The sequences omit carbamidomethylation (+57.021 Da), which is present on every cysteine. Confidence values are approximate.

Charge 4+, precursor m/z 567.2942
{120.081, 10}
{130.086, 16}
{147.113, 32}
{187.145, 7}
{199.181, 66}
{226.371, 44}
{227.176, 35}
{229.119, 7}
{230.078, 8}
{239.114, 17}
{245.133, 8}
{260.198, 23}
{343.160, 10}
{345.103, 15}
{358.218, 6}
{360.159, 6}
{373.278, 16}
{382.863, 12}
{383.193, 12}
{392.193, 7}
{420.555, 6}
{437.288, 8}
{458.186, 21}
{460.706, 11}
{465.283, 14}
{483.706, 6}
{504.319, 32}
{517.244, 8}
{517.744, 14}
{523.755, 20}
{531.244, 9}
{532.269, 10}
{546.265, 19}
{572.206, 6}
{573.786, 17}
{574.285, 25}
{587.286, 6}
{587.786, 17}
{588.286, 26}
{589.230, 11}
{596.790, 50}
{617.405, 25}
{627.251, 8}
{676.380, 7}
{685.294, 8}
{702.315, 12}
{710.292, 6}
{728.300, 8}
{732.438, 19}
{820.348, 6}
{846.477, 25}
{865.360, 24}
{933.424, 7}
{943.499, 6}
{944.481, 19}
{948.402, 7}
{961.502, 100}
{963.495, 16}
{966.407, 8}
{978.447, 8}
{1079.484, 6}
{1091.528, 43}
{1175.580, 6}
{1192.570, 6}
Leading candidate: IITHPNFN[-17.0265]GNTLDNDIMLIK
ID confidence: very low, 35%
Close rivals: IITHPNFNGN[-17.0265]TLDNDIMLIK (very low, 35%)
The peaks do not settle the modification site.
Measured neutral mass: 2265.148 Da
Fragment assignments under the best match: 120.081 -> F immonium, 130.086 -> y1-NH3, 147.113 -> y1, 187.145 -> y3++, 199.181 -> a2, 227.176 -> b2, 229.119 -> int(LD), 230.078 -> int(DN), 239.114 -> int(TH), 245.133 -> int(IM), 260.198 -> y2, 343.160 -> int(LDN), 345.103 -> int(DND), 358.218 -> int(IML), 360.159 -> int(DIM), 373.278 -> y3, 437.288 -> a4, 458.186 -> int(LDND), 465.283 -> b4, 504.319 -> y4, 546.265 -> b10++, 587.786 -> b11-H2O++, 596.790 -> b11++, 617.405 -> y5, 627.251 -> int(PNFN[-17.0265]GN), 676.380 -> b6, 732.438 -> y6, 846.477 -> y7, 943.499 -> y8-H2O, 944.481 -> y8-NH3, 961.502 -> y8, 1091.528 -> b10, 1192.570 -> b11

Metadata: Biological source: Homo sapiens. The sample: strain: HUVEC; material: endothelial cell lysate; extract: EZH2 immunoprecipitate. The enzyme used for digestion was trypsin. The measurements used Orbitrap Exploris 240 as the mass spectrometer and HCD for fragmentation.